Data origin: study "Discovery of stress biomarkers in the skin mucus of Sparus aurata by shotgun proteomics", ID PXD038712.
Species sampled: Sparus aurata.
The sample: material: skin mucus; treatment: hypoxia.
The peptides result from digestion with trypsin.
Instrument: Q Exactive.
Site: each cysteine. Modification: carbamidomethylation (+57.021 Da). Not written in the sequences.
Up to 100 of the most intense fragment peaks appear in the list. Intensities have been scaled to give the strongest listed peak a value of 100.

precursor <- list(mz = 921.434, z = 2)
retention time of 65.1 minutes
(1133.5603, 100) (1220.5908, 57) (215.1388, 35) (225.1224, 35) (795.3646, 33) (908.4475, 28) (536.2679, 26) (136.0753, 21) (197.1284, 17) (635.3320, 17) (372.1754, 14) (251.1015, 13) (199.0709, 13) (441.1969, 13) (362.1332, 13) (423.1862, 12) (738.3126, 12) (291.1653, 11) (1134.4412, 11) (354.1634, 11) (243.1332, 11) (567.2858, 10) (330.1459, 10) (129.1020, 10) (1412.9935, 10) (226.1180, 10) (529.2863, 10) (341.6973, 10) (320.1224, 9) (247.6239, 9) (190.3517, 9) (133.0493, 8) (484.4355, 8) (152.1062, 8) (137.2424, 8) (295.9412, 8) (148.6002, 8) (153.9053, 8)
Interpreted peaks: 291.17: y3, 536.27: y6, 635.33: y7, 795.36: y8, 908.45: y9, 1133.56: y11, 567.29: y11++, 1220.59: y12, 243.13: b2, 372.18: b3, 129.10: y1-H2O, 225.12: b2-H2O, 354.16: b3-H2O, 441.20: b4-H2O, 215.14: a2, 226.12: internal PQ, 251.10: internal SY, 136.08: Y immonium
Possible identities:
1. EIESYSPQLCVSSAGSK 0.99
PTMs: only the fixed ones
Chemical formula: C77H124N20O30S
Calculated mass: 1840.8513 Da
Backbone bonds with an ion: 9 of 16
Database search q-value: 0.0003
Source protein: Envoplakin a (evpla, A0A671YGU6)
Taxon: Sparus aurata